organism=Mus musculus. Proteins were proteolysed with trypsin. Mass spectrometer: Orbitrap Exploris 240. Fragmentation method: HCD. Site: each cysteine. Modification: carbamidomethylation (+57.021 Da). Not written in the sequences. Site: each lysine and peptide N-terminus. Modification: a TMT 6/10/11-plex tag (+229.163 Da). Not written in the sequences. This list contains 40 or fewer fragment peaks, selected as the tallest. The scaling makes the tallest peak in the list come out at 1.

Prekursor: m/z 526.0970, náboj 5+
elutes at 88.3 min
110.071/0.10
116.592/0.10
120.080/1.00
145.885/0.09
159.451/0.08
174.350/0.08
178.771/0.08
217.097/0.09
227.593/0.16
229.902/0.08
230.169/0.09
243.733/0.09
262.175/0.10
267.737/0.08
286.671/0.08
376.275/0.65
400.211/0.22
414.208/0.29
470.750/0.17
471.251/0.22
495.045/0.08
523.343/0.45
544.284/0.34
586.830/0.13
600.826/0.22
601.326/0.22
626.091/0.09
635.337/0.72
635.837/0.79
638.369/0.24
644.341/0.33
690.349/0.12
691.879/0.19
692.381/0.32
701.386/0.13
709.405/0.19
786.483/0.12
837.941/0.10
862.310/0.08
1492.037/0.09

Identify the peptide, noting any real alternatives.
DHHAHLFLSIFSGILADFK [very strong]

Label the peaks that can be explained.
imm. F: 120.080
b9-H2O^2 isotope: 635.837
b9-H2O^2: 635.337
y1: 376.275
y2: 523.343
b7^2: 544.284
b9^2: 644.341
y4-NH3: 692.381
b5^2: 414.208
y3: 638.369
b8^2 isotope: 601.326
b8^2: 600.826
b10-H2O^2: 691.879
y4: 709.405
b6^2: 470.750
b4: 690.349
imm. H: 110.071
y2^2: 262.175
whole tag: 230.169

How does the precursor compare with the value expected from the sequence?
theoretical_mz=526.0967; error=+0.5 ppm.

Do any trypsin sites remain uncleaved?
No site was missed.